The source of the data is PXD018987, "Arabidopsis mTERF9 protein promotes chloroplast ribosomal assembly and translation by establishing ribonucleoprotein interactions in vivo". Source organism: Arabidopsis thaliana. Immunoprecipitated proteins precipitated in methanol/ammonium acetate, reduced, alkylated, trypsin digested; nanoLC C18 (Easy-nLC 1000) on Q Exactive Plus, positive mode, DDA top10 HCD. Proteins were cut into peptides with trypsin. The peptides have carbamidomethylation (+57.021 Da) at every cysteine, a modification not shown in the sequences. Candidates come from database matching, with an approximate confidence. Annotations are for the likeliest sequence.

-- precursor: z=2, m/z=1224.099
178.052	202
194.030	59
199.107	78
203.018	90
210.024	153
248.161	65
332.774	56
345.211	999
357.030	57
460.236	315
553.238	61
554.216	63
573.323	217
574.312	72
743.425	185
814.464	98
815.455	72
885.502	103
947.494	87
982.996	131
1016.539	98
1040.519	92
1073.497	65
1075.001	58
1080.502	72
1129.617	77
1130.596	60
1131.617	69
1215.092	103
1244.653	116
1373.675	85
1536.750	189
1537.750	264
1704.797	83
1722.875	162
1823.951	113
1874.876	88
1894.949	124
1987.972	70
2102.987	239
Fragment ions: 248.161 y2 +TK, 345.211 y3 +P, 460.236 y4 +D, 573.323 y5 +I, 743.425 y7 +GI, 814.464 y8 +A, 885.502 y9 +A, 1016.539 y10 +M, 1129.617 y11 +L, 1244.653 y12 +D, 1373.675 y13 +E, 1536.750 y14 +Y, 947.494 y18^2+, 982.996 y19^2+ +A, 553.238 b5, 1073.497 b10, 1215.092 p-NH3^2+, 199.107 PT internal, 1537.750 y14 13C
Rank 1: FGYNAATGKYEDLMAAGIIDPTK isolated at M+1
Confidence: outside chance, 25%
Also possible: FGYN[+0.9840]AATGKYEDLMAAGIIDPTK (outside chance, 15%); none of these (uncertain, 60%)
Either deamidation, or the instrument picked a heavier isotope.
Precursor neutral mass: 2446.183 Da (M+1 peak)